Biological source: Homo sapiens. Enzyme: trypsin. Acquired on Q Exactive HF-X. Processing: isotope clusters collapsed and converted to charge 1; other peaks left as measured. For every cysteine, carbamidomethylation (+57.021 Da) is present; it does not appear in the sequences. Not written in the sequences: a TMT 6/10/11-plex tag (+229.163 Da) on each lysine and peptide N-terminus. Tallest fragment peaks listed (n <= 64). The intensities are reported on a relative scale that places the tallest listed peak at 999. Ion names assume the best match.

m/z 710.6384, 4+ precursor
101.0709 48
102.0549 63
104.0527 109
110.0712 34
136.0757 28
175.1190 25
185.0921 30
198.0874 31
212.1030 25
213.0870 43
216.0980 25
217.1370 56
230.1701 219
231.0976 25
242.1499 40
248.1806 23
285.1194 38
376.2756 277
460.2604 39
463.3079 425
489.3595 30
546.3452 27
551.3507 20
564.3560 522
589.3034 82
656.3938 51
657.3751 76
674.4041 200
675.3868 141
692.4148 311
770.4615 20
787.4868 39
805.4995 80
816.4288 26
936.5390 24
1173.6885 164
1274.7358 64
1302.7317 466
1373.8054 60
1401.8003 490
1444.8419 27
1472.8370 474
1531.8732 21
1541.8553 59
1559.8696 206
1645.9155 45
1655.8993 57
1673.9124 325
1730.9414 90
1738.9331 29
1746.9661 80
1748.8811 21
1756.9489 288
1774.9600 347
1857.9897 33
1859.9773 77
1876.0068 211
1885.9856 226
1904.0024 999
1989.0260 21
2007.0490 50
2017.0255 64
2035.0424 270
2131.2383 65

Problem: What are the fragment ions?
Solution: 376.28 y(1) | 463.31 y(2) | 564.36 y(3) | 692.41 y(4) | 805.50 y(5) | 936.54 y(6) | 460.26 b(2) | 589.30 b(3) | 816.43 b(5) | 1173.69 b(6) | 1302.73 b(7) | 1401.80 b(8) | 1472.84 b(9) | 1559.87 b(10) | 1673.91 b(11) | 1774.96 b(12) | 1904.00 b(13) | 2035.04 b(14) | 546.35 y(3)-H2O | 674.40 y(4)-H2O | 787.49 y(5)-H2O | 1541.86 b(10)-H2O | 1655.90 b(11)-H2O | 1756.95 b(12)-H2O | 1885.99 b(13)-H2O | 2017.03 b(14)-H2O | 1274.74 a(7) | 1373.81 a(8) | 1444.84 a(9) | 1531.87 a(10) | 1645.92 a(11) | 1746.97 a(12) | 1876.01 a(13) | 2007.05 a(14) | 198.09 int NT-H2O | 213.09 int TE-H2O | 216.10 int NT | 231.10 int TE | 242.15 int IQ | 101.07 immonium Q | 102.05 immonium E | 104.05 immonium M | 230.17 tag ion

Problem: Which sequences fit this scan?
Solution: TEELNKEVASNTEMIQTSK - very high, 99%

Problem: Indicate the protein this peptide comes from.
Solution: Keratin, type I cytoskeletal 15 (KRT15, P19012), residues 301 to 319.

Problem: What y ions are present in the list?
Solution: y1, y2, y3, y4, y5 and y6.

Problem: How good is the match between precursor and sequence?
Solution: m/z (calc) = 710.6386; error = -0.3 ppm.

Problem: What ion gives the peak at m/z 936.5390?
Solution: For m/z 936.5390, the assignment is y(6): the last 6 residues (MIQTSK), charge 1+.